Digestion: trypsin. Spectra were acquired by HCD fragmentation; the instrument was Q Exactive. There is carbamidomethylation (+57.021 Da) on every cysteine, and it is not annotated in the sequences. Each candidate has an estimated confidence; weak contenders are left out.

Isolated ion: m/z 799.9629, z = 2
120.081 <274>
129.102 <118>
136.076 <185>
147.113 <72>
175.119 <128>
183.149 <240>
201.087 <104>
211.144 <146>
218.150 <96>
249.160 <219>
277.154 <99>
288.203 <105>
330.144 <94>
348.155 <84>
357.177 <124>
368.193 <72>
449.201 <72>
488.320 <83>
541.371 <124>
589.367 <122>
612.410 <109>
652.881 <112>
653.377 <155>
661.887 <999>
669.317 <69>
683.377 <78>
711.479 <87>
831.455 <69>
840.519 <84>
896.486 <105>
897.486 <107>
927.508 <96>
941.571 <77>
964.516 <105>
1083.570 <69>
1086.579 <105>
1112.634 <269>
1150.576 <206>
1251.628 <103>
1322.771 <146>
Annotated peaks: 129.102 = y1-H2O, 136.076 = immonium Y, 147.113 = y1, 183.149 = int(LP-CO), 211.144 = int(LP), 218.150 = y2, 249.160 = a2, 277.154 = b2, 541.371 = y5, 612.410 = y6, 652.881 = y13-H2O++, 653.377 = y13-NH3++, 661.887 = y13++, 711.479 = y7, 840.519 = y8, 941.571 = y9, 1112.634 = y11, 1322.771 = y13
Peptide: YLPLGNTEVAPIIAK - 99%
PTMs: none
Error: +2.1 ppm
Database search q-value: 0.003
Measured neutral mass: 1597.911 Da
Peptide ends: one end was not made by the enzyme